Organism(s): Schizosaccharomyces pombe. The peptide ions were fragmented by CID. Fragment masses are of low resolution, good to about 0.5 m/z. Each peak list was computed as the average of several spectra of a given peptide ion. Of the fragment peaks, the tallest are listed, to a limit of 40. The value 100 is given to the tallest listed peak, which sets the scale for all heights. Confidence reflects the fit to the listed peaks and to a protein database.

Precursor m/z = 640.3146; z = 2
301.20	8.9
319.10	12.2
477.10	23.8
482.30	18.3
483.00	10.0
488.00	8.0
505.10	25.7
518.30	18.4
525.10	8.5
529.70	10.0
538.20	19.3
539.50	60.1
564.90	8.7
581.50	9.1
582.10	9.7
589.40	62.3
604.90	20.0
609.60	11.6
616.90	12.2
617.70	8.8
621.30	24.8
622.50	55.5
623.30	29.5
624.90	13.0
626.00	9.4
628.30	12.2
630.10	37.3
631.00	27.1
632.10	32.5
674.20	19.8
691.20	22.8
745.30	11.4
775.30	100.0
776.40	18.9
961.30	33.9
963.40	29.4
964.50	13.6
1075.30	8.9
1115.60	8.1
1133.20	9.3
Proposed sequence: FGNWWANSGLK, confident
Modifications: none
Bond coverage: 6 of 10
Protein match: Stress response protein ish1 (ish1, Q9Y7X6)
Peak assignments: b3-18 301.20, b3 319.10, a4 477.10, b4-17 488.00, b4 505.10, y5 518.30, y9(2+) 538.20, y6 589.40, parent-17(2+) 632.10, b5-17 674.20, b5 691.20, b6-17 745.30, y7 775.30, y7+i 776.40, y8 961.30, b8 963.40, b8+i 964.50, y9 1075.30